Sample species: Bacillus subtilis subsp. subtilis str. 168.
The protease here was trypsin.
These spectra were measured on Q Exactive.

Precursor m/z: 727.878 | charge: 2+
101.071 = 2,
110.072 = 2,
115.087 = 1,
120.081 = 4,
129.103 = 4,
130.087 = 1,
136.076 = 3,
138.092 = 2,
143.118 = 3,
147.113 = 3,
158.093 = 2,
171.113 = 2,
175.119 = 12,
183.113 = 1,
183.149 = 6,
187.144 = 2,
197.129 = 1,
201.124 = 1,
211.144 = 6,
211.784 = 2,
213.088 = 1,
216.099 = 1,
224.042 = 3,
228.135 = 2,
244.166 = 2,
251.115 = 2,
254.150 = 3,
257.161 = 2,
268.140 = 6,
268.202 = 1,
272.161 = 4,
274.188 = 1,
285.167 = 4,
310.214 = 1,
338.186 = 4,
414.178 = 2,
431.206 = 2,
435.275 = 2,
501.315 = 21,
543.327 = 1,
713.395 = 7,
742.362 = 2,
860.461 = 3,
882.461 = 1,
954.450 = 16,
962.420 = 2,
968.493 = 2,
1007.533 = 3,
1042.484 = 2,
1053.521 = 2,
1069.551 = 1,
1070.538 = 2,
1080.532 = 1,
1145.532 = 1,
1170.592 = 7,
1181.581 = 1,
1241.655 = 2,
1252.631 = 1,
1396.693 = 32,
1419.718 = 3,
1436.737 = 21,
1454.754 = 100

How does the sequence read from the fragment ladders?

The precursor ion at m/z 727.878 carries charge 2+, so its neutral mass is 1453.741 Da.

The y ladder begins at 19.018 (water plus a proton) and is read from the C-terminus:
y1 175.119: +156.101 = R
y2 274.188: +99.069 = V
y4 501.315: +227.127 = a gap consistent with A + R, or L/I + N, or Q + V
y6 713.395: +212.080 = a gap consistent with D + P
y7 860.461: +147.066 = F
y8 1007.533: +147.072 = F
y9 1170.592: +163.059 = Y
The last y ion falls 284.16 short of MH+, which corresponds to a gap consistent with Q + R

b-ion series, N-terminus onward, starting at 1.007 (a proton):
b2 285.167: +284.160 = a gap consistent with Q + R
b(n) 742.362: +457.195 = residues left unassigned
b(n) 954.450: +212.088 = a gap consistent with D + P
b(n) 1053.521: +99.071 = V
b(n) 1181.581: +128.060 = Q
Subtracting water and the last b ion from MH+: 255.16 = a gap consistent with R + V

Combined: <gap 284.160>YFF<gap 212.088>VQVR. These steps give only the mass of each gap.

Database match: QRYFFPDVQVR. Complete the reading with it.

Gap 284.160 -> QR (284.160)
Gap 212.088 -> PD (212.080)
Calculated mass 1453.747 Da; observed 1453.741 Da.

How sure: 99%
Interpreted peaks: 101.07: a1, 120.08: imm(F), 136.08: imm(Y), 158.09: y1-NH3, 175.12: y1, 257.16: y2-NH3, 268.14: b2-NH3, 274.19: y2, 285.17: b2, 431.21: b3-NH3, 501.32: y4, 713.40: y6, 742.36: b5, 860.46: y7, 954.45: b7, 1007.53: y8, 1053.52: b8, 1170.59: y9, 1181.58: b9, 1454.75: parent